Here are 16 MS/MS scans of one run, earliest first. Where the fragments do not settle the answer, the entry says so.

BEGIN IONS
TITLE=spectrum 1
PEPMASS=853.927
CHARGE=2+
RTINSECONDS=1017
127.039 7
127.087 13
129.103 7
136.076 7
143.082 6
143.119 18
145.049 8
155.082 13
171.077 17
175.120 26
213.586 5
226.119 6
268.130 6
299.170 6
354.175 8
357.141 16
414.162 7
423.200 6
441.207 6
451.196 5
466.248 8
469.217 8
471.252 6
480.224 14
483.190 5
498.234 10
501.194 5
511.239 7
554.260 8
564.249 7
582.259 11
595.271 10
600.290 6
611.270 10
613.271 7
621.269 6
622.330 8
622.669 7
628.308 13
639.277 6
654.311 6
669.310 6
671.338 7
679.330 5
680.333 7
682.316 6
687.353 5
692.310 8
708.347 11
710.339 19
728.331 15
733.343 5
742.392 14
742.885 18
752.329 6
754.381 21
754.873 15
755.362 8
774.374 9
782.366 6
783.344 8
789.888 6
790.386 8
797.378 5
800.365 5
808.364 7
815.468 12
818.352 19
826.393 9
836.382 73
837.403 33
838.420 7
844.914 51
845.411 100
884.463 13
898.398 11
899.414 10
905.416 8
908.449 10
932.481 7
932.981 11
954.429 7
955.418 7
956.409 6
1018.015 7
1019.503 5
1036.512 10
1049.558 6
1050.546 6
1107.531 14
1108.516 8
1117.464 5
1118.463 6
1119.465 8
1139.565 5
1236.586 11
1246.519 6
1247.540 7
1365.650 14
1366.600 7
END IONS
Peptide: QAK[Methyl]EEAQAEIEQYR [85%]
Peaks accounted for:
y1	175.120
y3	466.248
y6	837.403
y7	908.449
y8	1036.512
y9	1107.531
y10	1236.586
y11	1365.650
y12++	754.381
y13++	789.888
b4	471.252
b5	600.290
b6	671.338
b6-NH3	654.311
b7-NH3	782.366
precursor-H2O++	844.914
precursor-NH3++	845.411
Imm-Y	136.076
y13++ iso1	790.386

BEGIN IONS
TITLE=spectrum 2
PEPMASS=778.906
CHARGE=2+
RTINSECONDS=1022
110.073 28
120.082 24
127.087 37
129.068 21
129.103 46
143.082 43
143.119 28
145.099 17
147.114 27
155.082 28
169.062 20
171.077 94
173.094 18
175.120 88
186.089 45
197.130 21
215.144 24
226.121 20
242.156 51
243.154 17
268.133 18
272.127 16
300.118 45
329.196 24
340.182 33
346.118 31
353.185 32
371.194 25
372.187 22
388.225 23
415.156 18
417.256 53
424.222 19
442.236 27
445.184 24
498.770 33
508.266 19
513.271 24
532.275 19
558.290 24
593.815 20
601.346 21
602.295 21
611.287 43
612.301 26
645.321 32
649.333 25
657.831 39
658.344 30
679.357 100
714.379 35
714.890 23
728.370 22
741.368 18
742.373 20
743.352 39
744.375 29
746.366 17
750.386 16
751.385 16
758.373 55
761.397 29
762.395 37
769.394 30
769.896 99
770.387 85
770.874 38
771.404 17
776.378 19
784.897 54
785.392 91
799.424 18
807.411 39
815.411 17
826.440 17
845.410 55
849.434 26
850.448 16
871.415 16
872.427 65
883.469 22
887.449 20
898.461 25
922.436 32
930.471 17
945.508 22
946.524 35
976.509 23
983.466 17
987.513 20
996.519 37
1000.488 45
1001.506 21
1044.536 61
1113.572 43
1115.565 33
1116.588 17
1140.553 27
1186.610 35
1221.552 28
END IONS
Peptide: ELQAAGK[Methyl]SPEDLER [90%]
Peaks accounted for:
y1	175.120
y4	532.275
y6	758.373
y7	845.410
y8	987.513
y9	1044.536
y10	1115.565
y10++	558.290
y11	1186.610
y11++	593.815
y12++	657.831
y13++	714.379
b3	371.194
b4	442.236
b5	513.271
b8	799.424
b11	1140.553
y12-NH3++	649.333
b3-H2O	353.185
b4-H2O	424.222
precursor-H2O++	769.896
precursor-NH3++	770.387

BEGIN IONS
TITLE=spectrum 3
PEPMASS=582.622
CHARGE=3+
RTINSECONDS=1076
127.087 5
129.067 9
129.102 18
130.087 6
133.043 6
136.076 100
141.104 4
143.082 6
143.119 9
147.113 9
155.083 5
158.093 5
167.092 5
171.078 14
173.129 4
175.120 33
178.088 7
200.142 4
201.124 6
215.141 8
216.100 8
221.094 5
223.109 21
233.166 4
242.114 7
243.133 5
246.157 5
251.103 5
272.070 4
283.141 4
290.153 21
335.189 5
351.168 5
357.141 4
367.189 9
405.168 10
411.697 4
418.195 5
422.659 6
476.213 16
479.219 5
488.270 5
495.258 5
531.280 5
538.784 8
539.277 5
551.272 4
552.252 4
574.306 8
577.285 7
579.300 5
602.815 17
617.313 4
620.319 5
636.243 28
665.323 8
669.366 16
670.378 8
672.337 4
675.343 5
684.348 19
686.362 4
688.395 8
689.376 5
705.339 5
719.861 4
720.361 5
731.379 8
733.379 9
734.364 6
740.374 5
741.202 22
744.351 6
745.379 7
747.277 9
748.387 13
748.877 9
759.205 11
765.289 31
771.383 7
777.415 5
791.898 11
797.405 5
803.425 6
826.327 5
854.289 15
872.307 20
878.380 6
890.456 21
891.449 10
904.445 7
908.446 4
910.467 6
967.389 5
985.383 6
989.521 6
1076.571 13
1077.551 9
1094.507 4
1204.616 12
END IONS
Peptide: YSGAYGASVSDEELK[Methyl]R [50%]; or YSGAYGASVSDE[Methyl]ELKR [20%]; or YSGAYGASVSDEE[Methyl]LKR [20%]
The site of the modification is ambiguous.
Peaks accounted for for the leading candidate:
y1	175.120
y5	688.395
y6	803.425
y7	890.456
y8	989.521
y8++	495.258
y9	1076.571
y9++	538.784
y10++	574.306
y11	1204.616
y11++	602.815
y12++	684.348
y13++	719.861
y14++	748.387
y15++	791.898
b2	251.103
y1-NH3	158.093
y5-H2O	670.378
y12-H2O++	675.343
a2	223.109
internal SGA	216.100
Imm-Y	136.076
y13++ iso1	720.361

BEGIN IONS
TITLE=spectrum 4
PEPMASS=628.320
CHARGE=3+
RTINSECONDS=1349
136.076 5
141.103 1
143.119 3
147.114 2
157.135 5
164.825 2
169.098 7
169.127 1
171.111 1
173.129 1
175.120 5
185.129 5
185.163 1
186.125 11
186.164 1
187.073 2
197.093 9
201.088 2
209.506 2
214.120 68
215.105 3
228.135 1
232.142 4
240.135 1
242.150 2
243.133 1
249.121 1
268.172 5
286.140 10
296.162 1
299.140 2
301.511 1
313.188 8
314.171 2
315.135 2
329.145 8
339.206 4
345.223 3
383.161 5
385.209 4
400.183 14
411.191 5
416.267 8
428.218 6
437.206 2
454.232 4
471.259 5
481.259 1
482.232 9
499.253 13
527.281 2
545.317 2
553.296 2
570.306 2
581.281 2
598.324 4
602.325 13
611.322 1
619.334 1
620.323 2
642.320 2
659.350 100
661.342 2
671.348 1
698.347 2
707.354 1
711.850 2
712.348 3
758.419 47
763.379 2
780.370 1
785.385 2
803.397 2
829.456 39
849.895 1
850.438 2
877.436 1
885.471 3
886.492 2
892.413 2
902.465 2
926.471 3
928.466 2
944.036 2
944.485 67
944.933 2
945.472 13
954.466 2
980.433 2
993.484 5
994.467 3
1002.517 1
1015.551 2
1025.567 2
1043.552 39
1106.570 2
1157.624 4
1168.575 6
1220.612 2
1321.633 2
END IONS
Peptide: IAEFTTNLTEE[Methyl]EEKSK [35%]
Peaks accounted for:
y1	147.114
y5	620.323
y6	763.379
y7	892.413
y8	993.484
y9	1106.570
y10	1220.612
y11	1321.633
y12++	711.850
y13++	785.385
y14++	849.895
b2	185.129
b3	314.171
y5-H2O	602.325
b3-H2O	296.162
a2	157.135
y12++ iso1	712.348

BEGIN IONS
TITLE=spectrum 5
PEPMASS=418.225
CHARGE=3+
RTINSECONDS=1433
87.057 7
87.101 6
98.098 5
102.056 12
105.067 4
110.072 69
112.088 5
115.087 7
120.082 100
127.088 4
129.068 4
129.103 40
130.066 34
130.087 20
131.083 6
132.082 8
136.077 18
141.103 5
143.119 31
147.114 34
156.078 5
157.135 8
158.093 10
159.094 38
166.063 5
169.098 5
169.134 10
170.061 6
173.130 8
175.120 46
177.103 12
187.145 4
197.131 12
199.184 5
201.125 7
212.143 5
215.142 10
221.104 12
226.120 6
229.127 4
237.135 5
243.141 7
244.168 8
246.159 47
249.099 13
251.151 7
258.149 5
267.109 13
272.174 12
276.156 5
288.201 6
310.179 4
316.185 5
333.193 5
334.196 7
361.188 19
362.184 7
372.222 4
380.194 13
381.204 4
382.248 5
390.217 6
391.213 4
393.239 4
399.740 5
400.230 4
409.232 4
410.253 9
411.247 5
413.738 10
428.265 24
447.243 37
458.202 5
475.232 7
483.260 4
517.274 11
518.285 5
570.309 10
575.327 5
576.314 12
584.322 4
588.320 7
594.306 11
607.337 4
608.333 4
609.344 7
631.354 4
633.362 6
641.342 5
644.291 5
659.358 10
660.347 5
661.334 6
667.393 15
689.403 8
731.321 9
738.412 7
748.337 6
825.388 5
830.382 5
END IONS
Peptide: TWK[Methyl]GTAFGGWK [85%]
Peaks accounted for:
y1	147.114
y2	333.193
y3	390.217
y4	447.243
y5	594.306
y9++	483.260
y10++	576.314
b5	588.320
b6	659.358
y1-H2O	129.103
y1-NH3	130.087
b5-H2O	570.309
b6-H2O	641.342
Imm-F	120.082
Imm-W	159.094

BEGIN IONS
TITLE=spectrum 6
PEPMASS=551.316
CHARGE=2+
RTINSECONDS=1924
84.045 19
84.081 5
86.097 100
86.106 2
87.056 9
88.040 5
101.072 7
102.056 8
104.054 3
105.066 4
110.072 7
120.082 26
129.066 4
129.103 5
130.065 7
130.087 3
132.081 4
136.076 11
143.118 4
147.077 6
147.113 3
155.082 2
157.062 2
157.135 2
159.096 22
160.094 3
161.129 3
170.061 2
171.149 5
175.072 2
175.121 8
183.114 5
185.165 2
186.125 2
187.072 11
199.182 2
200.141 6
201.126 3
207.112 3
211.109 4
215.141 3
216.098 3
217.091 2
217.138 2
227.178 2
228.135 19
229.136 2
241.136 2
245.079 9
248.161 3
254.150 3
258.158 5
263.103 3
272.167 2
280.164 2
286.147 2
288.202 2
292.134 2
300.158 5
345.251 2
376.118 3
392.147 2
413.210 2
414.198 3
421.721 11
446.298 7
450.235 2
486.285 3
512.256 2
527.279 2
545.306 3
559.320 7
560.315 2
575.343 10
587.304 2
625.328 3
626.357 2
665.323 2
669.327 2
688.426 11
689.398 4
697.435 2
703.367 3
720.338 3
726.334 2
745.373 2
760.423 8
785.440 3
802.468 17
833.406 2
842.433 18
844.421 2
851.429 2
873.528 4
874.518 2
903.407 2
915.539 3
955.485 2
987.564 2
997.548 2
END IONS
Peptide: no confident match

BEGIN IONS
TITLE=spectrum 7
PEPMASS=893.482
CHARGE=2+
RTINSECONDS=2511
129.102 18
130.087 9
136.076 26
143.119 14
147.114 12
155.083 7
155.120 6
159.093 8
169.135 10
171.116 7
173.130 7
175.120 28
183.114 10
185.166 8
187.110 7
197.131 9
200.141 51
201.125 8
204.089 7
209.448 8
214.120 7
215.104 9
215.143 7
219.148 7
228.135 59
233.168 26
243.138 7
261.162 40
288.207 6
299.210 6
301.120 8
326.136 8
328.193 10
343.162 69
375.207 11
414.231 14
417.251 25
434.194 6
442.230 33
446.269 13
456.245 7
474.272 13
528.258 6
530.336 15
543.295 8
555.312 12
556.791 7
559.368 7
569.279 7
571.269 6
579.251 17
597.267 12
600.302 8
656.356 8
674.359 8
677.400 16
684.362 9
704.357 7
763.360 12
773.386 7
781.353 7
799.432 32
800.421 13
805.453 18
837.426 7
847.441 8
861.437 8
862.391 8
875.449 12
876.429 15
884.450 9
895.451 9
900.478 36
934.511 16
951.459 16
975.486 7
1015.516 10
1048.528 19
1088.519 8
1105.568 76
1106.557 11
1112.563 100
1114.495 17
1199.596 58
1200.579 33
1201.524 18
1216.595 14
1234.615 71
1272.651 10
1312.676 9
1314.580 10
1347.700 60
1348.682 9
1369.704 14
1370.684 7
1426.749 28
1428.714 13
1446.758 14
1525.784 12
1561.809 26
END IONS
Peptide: IFVGGLSPDTPEEK[Formyl]IR [90%]
Peaks accounted for:
y1	175.120
y2	288.207
y6	799.432
y7	900.478
y8	1015.516
y9	1112.563
y9++	556.791
y10	1199.596
y10++	600.302
y11	1312.676
y12	1369.704
y14	1525.784
b2	261.162
b4	417.251
b5	474.272
y5-H2O	684.362
a2	233.168
internal VGG	214.120
internal GGL	228.135

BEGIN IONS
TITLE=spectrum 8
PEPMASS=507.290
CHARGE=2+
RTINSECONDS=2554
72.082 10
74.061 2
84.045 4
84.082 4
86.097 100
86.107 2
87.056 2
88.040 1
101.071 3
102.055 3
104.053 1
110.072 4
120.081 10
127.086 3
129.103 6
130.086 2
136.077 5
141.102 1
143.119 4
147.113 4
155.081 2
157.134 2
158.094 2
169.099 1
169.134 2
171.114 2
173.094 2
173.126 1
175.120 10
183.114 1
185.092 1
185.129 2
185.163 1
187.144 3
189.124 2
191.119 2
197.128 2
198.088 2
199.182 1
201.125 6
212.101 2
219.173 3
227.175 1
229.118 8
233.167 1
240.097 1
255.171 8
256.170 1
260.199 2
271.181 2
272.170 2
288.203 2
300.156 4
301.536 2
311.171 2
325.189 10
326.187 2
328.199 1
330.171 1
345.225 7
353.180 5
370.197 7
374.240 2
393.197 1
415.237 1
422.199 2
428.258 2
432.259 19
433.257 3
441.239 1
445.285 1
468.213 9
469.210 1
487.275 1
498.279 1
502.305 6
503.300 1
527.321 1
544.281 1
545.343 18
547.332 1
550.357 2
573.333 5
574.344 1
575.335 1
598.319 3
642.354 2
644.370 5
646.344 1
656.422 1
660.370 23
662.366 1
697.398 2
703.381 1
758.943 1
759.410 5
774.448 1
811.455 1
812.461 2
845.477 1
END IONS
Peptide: [Formyl]-ILDAAGANLK [75%]
Peaks accounted for:
y1	147.113
y2	260.199
y3	374.240
y4	445.285
y5	502.305
y6	573.333
y7	644.370
y8	759.410
b2	255.171
b3	370.197
b4	441.239
y1-H2O	129.103
y1-NH3	130.086
y4-NH3	428.258
a2	227.175
precursor-H2O++	498.279
internal LDA	300.156
Imm-K-NH3	84.082
Imm-L/I	86.097
Imm-N	87.056
Imm-D	88.040

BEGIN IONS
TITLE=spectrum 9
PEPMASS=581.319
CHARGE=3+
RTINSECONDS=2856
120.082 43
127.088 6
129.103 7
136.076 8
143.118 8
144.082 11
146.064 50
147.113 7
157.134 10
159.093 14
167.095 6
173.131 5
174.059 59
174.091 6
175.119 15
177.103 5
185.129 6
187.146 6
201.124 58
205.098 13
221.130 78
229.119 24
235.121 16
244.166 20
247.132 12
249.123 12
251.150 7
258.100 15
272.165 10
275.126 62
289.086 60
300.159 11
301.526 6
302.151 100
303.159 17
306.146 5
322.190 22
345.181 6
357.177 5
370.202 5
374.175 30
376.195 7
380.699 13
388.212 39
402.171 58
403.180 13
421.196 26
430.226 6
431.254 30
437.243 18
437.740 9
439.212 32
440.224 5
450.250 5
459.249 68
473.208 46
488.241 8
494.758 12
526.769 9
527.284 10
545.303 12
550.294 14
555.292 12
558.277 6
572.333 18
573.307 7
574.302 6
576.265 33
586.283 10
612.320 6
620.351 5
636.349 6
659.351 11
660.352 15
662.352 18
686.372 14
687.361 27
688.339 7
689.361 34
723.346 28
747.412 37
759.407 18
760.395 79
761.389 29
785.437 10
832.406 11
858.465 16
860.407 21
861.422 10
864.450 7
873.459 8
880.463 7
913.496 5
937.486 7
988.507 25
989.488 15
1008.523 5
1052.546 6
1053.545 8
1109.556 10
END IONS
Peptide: TFGLTLGH[Carbamidomethyl]VVDEIQR [75%]
Peaks accounted for:
y1	175.119
y4	545.303
y6	759.407
y7	858.465
y8	1052.546
y8++	526.769
y9	1109.556
y9++	555.292
y11++	662.352
y13++	747.412
b2	249.123
b3	306.146
y4-H2O	527.284
a2	221.130
Imm-F	120.082
y8 iso1	1053.545

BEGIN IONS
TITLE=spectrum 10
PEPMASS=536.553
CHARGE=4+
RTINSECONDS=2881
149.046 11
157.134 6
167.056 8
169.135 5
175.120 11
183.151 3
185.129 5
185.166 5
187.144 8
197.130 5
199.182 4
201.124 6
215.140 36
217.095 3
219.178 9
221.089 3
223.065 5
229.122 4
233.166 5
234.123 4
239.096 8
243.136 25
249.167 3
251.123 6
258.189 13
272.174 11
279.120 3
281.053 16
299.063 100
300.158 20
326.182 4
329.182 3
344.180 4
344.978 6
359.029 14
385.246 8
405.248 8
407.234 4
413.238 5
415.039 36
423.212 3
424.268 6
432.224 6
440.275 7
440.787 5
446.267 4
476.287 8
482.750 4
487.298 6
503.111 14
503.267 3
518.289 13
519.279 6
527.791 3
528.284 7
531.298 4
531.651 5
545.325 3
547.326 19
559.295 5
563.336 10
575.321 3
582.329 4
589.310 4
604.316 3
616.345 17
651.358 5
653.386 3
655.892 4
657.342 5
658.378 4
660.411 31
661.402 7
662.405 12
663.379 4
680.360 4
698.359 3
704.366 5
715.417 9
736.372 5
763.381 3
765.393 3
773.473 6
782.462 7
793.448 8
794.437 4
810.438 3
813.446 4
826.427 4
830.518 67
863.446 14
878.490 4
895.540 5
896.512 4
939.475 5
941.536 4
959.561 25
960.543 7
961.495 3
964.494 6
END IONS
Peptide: HLGVK[Formyl]VFSVAITPDHLEPR [25%]; or [Formyl]-HLGVKVFSVAITPDHLEPR [15%]
The site of the modification is ambiguous.
Peaks accounted for for the leading candidate:
y1	175.120
y2	272.174
y5	651.358
y5++	326.182
y7	863.446
y7++	432.224
y8	964.494
y8++	482.750
b5	563.336
b6	662.405
b7++	405.248
b8	896.512
y7-H2O++	423.212
b5-H2O	545.325
b8-H2O	878.490

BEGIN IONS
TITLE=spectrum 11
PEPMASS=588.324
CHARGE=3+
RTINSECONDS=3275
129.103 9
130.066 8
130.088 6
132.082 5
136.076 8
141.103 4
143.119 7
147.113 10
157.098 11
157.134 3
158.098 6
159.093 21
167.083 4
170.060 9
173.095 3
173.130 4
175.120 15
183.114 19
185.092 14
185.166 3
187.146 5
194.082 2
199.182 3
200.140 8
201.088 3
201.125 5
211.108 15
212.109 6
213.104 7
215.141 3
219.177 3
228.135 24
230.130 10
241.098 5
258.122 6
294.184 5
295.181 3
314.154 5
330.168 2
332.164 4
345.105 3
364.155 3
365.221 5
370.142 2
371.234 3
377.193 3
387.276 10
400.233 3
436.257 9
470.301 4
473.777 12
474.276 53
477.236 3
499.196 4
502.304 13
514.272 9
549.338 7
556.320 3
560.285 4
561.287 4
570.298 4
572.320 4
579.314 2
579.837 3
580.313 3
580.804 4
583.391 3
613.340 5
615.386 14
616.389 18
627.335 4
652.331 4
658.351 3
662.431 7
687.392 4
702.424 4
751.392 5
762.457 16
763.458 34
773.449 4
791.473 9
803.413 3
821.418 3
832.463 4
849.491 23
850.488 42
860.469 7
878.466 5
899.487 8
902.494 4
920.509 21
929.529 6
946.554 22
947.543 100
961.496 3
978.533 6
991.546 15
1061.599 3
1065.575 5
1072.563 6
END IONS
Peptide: unassigned

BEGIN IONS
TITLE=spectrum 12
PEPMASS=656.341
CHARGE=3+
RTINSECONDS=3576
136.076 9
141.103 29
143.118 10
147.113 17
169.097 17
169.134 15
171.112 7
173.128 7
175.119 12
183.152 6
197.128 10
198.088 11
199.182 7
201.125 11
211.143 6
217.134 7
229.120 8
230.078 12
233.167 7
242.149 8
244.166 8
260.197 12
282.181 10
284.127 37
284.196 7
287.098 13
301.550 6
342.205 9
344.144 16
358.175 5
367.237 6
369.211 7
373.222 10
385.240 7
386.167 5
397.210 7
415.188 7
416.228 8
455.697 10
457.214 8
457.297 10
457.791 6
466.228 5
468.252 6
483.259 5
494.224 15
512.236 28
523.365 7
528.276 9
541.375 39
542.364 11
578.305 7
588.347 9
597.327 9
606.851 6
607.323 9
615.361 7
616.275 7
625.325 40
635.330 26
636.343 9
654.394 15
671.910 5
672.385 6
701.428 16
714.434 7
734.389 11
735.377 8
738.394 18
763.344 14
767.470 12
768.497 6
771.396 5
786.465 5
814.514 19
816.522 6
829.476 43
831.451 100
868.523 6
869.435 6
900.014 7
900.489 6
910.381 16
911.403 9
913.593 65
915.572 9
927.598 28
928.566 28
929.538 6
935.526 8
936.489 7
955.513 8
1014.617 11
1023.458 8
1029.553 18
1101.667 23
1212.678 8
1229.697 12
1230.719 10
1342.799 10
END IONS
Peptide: [Carbamyl]-LAMQEFM[Oxidation]ILPVGAANFR [60%]
Peaks accounted for:
y1	175.119
y5	578.305
y6	635.330
y7	734.389
y8	831.451
y8++	416.228
b5	616.275
b6	763.344
b7	910.381
b8	1023.458

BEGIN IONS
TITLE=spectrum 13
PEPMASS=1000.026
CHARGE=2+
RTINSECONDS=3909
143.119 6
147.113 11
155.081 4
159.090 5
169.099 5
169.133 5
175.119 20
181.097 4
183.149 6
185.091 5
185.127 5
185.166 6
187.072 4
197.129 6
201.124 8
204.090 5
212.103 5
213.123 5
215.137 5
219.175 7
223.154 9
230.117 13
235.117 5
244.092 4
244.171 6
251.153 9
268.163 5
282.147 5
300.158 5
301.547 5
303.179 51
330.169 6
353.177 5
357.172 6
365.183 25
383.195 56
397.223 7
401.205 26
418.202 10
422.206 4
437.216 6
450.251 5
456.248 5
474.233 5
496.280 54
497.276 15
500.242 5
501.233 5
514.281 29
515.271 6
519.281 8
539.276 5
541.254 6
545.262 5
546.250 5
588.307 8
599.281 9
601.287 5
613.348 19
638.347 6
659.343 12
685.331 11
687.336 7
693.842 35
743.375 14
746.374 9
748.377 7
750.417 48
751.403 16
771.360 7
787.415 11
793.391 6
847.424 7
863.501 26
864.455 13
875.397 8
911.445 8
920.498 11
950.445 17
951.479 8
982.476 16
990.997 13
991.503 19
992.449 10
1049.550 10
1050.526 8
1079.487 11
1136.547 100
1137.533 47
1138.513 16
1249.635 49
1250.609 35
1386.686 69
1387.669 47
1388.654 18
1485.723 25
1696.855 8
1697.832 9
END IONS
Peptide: [Formyl]-LASTLVHLGEYQAAVDGAR [85%]
Peaks accounted for:
y1	175.119
y3	303.179
y4	418.202
y6	588.307
y7	659.343
y8	787.415
y11	1136.547
y12	1249.635
y13	1386.686
y13++	693.842
y14	1485.723
y14++	743.375
b2	213.123
b3	300.158
b4	401.205
b5	514.281
b6	613.348
b7	750.417
b8	863.501
b10	1049.550
b16	1696.855
y5-NH3	500.242
y13-NH3++	685.331
b3-H2O	282.147
b4-H2O	383.195
b5-H2O	496.280
a2	185.127
precursor-H2O++	990.997
precursor-NH3++	991.503
internal GE	187.072
internal HL-CO	223.154
internal DGA	244.092
internal HL	251.153
internal HLGE	437.216

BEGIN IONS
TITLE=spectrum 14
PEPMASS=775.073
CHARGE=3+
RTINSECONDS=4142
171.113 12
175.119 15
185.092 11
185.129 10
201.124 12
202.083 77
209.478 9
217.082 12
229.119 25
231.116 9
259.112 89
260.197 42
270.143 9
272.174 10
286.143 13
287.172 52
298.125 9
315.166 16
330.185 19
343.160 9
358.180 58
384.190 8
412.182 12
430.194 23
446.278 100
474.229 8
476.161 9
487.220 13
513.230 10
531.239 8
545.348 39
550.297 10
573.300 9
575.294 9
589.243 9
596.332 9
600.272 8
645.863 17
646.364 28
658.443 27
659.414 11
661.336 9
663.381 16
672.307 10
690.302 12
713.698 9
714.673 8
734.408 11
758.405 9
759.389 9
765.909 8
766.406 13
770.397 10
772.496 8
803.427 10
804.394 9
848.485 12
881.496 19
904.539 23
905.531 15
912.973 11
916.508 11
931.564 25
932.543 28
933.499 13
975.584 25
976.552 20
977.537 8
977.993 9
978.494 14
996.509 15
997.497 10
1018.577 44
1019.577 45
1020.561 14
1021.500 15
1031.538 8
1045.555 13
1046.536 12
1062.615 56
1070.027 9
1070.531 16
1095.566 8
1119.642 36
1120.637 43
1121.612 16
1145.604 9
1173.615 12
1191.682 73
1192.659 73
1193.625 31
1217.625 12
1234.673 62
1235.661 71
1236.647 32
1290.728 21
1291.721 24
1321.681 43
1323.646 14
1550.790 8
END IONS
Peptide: IAPSMC[Carbamidomethyl]ITKPEVDFAVE[Methyl]VFR [30%]
Peaks accounted for:
y1	175.119
y5	663.381
y6	734.408
y7	881.496
y8	996.509
y9	1095.566
y11	1321.681
y11++	661.336
y16++	977.993
y17++	1021.500
y18++	1070.027
b2	185.129
y5-NH3	646.364
y8-H2O	978.494
y18++ iso1	1070.531

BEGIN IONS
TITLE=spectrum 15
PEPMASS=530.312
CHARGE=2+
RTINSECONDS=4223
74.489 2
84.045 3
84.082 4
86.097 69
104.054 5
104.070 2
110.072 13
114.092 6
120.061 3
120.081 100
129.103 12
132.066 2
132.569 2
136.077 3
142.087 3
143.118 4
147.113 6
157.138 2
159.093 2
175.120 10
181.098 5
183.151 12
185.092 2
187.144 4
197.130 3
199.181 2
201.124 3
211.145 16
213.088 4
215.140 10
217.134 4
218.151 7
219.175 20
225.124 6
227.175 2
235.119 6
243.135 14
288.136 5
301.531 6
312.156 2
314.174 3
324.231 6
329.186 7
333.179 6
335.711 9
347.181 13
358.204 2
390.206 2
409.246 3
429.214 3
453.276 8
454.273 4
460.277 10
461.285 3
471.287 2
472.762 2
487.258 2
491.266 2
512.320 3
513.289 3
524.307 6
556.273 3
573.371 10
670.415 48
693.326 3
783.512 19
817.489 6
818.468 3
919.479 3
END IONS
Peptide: [Formyl]-TLFPLIEAK [85%]
Peaks accounted for:
y1	147.113
y2	218.151
y4	460.277
y6	670.415
y6++	335.711
y7	817.489
y7++	409.246
b2	243.135
b3	390.206
b4	487.258
y1-H2O	129.103
y2-NH3	201.124
y3-H2O	329.186
b2-H2O	225.124
a2	215.140
internal PL-CO	183.151
internal LI-CO	199.181
internal PL	211.145
internal LI	227.175
internal IEA	314.174
internal PLI	324.231
internal PLIE	453.276
internal PLIEA	524.307
Imm-E-H2O	84.045
Imm-K-NH3	84.082
Imm-L/I	86.097
Imm-F	120.081

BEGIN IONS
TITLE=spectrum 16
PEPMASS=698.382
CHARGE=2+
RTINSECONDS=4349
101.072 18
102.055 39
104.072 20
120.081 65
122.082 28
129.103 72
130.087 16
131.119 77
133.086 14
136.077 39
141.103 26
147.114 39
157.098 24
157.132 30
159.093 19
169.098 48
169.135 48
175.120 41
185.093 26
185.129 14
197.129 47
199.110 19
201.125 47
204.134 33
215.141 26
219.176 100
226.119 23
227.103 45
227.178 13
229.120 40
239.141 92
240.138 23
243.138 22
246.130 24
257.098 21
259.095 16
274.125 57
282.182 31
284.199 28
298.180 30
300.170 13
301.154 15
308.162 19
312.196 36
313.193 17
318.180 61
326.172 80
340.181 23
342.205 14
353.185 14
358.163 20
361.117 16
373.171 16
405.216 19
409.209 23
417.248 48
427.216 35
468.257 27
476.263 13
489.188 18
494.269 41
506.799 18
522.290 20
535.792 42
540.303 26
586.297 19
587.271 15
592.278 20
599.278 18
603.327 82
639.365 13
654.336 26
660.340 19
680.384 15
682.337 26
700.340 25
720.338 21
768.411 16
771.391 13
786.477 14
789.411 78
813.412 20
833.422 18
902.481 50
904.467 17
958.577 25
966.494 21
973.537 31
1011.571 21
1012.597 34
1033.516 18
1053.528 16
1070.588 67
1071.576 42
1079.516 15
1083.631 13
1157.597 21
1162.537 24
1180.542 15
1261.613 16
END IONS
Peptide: [Formyl]-LPSPALWWVNGK [90%]
Peaks accounted for:
y1	147.114
y2	204.134
y3	318.180
y4	417.248
y5	603.327
y6	789.411
y7	902.481
y8	973.537
y9	1070.588
y9++	535.792
y10	1157.597
b2	239.141
b3	326.172
b5	494.269
y1-H2O	129.103
y1-NH3	130.087
y3-H2O	300.170
y3-NH3	301.154
y5-NH3	586.297
b3-H2O	308.162
b4-H2O	405.216
a3	298.180
internal PAL	282.182
internal PSPA	353.185
Imm-W	159.093

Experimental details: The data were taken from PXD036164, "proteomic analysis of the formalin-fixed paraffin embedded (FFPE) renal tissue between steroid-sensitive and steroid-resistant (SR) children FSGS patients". In terms of species, the sample is from Homo sapiens. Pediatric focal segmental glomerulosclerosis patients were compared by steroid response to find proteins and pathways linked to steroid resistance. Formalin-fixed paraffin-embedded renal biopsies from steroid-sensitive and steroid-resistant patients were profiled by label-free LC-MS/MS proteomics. Experimental condition: material: kidney biopsy, formalin-fixed paraffin-embedded; clinical group: focal segmental glomerulosclerosis (children). Protein cleavage by trypsin. Instrument and fragmentation method: Q Exactive HF, HCD.